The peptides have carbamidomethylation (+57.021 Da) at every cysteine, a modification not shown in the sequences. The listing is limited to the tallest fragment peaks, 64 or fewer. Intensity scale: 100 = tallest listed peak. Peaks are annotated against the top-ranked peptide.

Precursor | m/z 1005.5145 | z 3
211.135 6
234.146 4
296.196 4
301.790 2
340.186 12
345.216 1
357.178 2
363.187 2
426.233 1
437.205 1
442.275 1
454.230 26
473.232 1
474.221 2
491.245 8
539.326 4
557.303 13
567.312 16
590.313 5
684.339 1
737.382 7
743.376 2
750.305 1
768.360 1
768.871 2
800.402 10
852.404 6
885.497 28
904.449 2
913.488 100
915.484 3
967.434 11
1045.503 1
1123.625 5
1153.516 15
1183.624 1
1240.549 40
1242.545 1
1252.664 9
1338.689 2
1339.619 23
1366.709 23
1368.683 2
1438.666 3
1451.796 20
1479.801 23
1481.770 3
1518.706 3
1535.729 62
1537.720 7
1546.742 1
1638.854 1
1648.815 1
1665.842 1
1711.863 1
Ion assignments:
234.15 → y2 +SK
363.19 → y3 +E
491.25 → y4 +Q
590.31 → y5 +V
737.38 → y6 +F
852.40 → y7 +D
967.43 → y8 +D
1153.52 → y9 +W
1240.55 → y10 +S
1339.62 → y11 +V
1438.67 → y12 +V
1535.73 → y13 +P
768.36 → y13²⁺
1648.82 → y14 +L
442.28 → b4
557.30 → b5 +D
743.38 → b6 +W
800.40 → b7 +G
913.49 → b8 +I
1123.63 → b10 +PL
1252.66 → b11 +E
1366.71 → b12 +N
1479.80 → b13 +L
473.23 → y4-H2O
474.22 → y4-NH3
1518.71 → y13-NH3
885.50 → a8
1451.80 → a13
296.20 → internal-PVV
340.19 → internal-PLE
357.18 → internal-LEN
454.23 → internal-PLEN
567.31 → internal-PLENL
Putative peptide: RATLDWGIPLENLPVVSWDDFVQESK - 0.99
PTMs: none
Molecular formula: C138H208N34O42
Precursor error: +1.0 ppm
Intensity explained: 91%
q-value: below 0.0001
Protein match: Acyl-CoA desaturase (SMACR_01733, A0A8S9A0Z2)
Organism: Sordaria macrospora
Observed mass: 3013.522 Da

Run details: Organism of origin: Sordaria macrospora. Sample conditions: strain: R19027 (wild type); genotype: wild type; genome: PRJNA391581; material: mycelium; time: 7 days; medium: BMM liquid medium; method: trypsin digestion, pH 8. The protease here was trypsin.